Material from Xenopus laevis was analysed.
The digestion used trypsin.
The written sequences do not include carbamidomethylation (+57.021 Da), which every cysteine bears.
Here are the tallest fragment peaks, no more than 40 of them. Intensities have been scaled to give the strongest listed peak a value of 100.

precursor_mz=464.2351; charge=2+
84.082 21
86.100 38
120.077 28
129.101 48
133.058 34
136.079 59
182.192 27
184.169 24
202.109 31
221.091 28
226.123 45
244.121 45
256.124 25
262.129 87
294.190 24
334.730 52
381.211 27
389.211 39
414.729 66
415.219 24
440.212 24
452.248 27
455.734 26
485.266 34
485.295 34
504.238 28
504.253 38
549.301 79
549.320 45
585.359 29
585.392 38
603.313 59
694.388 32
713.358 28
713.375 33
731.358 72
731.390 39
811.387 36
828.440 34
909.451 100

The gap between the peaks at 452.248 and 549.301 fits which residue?
With a residue mass of 97.053, proline (P) matches the gap of 97.053.

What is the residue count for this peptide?
The peptide is 8 residues long.

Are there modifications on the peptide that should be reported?
No modification to report.

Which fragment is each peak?
y2 +FK at 294.19; y3 +S at 381.21; y4 +A at 452.25; y5 +P at 549.30; y1-H2O at 129.10; prec-NH3++ at 455.73; imm K-NH3 at 84.08; imm Y at 136.08

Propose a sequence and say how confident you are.
QSYPASFK
Chance of being right: 99%

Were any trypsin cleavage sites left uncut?
There are none.

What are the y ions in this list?
y2, y3, y4 and y5.